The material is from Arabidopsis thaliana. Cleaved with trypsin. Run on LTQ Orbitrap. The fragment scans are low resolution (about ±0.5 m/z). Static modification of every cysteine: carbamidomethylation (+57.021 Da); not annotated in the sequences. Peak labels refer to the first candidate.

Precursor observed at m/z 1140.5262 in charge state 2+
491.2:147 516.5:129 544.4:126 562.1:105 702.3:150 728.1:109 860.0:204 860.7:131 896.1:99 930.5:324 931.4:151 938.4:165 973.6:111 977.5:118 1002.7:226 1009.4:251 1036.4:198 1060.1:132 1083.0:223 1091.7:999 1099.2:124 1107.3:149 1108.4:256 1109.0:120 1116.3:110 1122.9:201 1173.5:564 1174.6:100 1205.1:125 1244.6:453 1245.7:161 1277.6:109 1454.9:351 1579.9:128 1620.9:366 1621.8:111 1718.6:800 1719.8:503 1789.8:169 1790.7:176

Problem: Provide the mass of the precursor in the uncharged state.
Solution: Subtract 1.00728 from the m/z and multiply the result by 2: 2279.038 Da.

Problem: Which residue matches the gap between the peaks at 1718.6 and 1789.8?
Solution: The step is 71.2; alanine (A) has residue mass 71.0 and matches it.

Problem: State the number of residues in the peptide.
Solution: Number of residues: 22.

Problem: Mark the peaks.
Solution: 516.5 is y5, 702.3 is y7 +AD, 930.5 is y9 +DL, 1173.5 is y12 +GSV, 1244.6 is y13 +A, 1454.9 is y15 +PI, 1718.6 is y17 +PS(ph), 860.0 is y17²⁺, 1789.8 is y18 +A, 1002.7 is y20²⁺ +VD, 491.2 is b4, 562.1 is b5 +A, 1036.4 is b9, 1107.3 is b10 +A, 1620.9 is y17-H3PO4, 938.4 is b9-H3PO4, 1009.4 is b10-H3PO4, 728.1 is y15²⁺ or b7-H3PO4, 1091.7 is p-H3PO4²⁺, 931.4 is y9+i, 1174.6 is y12+i, 1245.7 is y13+i, 1719.8 is y17+i, 1790.7 is y18+i

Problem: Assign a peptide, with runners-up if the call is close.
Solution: M(ox)EVDAPS(ph)PIAGSVDLADNIAAK (confident)

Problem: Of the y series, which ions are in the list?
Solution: y5, y7, y9, y12, y13, y15, y17, y18 and y20.

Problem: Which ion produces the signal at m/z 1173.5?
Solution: mz=1173.5; ion=y12; description=the last 12 residues (GSVDLADNIAAK), charge 1+